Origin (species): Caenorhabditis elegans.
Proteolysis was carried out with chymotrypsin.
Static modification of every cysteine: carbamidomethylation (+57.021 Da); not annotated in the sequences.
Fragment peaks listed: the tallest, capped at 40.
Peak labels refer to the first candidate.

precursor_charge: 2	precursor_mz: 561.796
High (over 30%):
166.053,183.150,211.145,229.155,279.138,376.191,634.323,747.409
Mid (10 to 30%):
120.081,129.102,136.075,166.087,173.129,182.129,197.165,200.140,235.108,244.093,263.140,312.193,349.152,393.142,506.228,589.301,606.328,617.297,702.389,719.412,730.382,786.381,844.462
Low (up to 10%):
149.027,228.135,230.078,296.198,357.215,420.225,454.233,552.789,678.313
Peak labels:
* 166.053 = y1
* 279.138 = y2
* 376.191 = y3
* 357.215 = b3
* 634.323 = b5
* 747.409 = b6
* 844.462 = b7
* 312.193 = y3-CH4SO
* 702.389 = y6-CH4SO
* 454.233 = b4-NH3
* 617.297 = b5-NH3
* 730.382 = b6-NH3
* 606.328 = a5
* 719.412 = a6
* 552.789 = parent-H2O++
* 183.150 = int(IP-CO)
* 211.145 = int(IP)
* 230.078 = int(DN)
* 393.142 = int(DNY)
* 506.228 = int(IDNY)
* 136.075 = imm Y
Top candidate: KIDNYIPIM[+15.9949] - 0.99
Modified residues: oxidation on M9
Molecular formula: C51H83N11O15S
Protein match: V-type proton ATPase subunit (vha-16, Q95YD5)
Organism: Caenorhabditis elegans
Termini: one end was not made by the enzyme